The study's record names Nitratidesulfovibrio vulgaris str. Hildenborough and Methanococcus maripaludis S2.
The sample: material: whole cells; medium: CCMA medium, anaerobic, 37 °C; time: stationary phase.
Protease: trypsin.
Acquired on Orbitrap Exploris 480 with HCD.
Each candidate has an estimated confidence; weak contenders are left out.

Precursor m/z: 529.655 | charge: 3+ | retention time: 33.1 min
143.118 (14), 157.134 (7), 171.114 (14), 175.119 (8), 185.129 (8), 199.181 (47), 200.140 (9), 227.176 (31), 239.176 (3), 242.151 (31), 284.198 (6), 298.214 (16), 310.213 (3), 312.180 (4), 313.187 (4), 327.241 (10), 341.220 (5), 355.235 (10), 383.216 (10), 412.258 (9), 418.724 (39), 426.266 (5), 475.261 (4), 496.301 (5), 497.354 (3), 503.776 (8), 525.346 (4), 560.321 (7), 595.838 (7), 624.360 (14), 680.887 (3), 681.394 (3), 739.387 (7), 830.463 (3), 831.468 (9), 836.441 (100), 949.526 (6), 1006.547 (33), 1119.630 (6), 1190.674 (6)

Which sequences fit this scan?
LLAVALGLPDQIAHR [almost certain, 99%]

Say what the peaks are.
mz,ion
175.12,y1
312.18,y2
383.22,y3
496.30,y4
624.36,y5
739.39,y6
836.44,y7
418.72,y7 2+
949.53,y8
475.26,y8 2+
1006.55,y9
503.78,y9 2+
1119.63,y10
560.32,y10 2+
1190.67,y11
595.84,y11 2+
680.89,y13 2+
227.18,b2
298.21,b3
199.18,a2
143.12,int. AV-CO
157.13,int. LA-CO
171.11,int. AV
185.13,int. LA
242.15,int. QI
284.20,int. LAV
313.19,int. QIA
341.22,int. VALG
355.24,int. LAVA
681.39,y13 2+ 13C